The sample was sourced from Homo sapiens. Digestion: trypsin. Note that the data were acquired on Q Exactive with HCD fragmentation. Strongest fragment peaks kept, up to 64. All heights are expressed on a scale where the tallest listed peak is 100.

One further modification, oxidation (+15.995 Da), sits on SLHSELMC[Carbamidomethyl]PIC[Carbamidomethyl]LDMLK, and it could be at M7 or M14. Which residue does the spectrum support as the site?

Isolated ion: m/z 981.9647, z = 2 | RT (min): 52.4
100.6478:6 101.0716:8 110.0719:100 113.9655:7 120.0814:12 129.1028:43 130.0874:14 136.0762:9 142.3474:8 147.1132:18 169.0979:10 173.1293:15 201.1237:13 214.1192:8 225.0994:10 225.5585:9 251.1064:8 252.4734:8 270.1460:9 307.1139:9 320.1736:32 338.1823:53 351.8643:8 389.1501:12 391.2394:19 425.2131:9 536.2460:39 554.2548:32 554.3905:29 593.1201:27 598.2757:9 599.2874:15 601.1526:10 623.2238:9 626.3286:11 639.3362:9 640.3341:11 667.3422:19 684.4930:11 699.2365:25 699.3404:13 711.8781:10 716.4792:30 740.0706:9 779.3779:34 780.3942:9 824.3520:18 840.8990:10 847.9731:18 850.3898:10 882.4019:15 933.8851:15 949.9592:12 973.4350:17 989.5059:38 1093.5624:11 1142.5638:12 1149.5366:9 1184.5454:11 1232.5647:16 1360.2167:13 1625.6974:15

The site that agrees with y3 at 391.2394, y6 at 779.3779 and y8 at 989.5059 is M7 and not M14. The peptide is SLHSELM[Oxidation]C[Carbamidomethyl]PIC[Carbamidomethyl]LDMLK, with the modification on M7.

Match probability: 99%
Peaks accounted for: 110.0719 is immonium H; 338.1823 is b3; 129.1028 is y1-H2O; 536.2460 is b5-H2O; 989.5059 is y8; 779.3779 is y6; 320.1736 is b3-H2O; 554.2548 is b5; 667.3422 is b6; 391.2394 is y3; 147.1132 is y1; 973.4350 is prec-NH3 2+; 599.2874 is PIC[Carbamidomethyl]LD internal; 173.1293 is a2; 130.0874 is y1-NH3; 201.1237 is b2; 949.9592 is prec-CH4SO 2+; 389.1501 is C[Carbamidomethyl]LD internal; 1184.5454 is b10; 225.0994 is HS internal; 1149.5366 is y9; 425.2131 is b4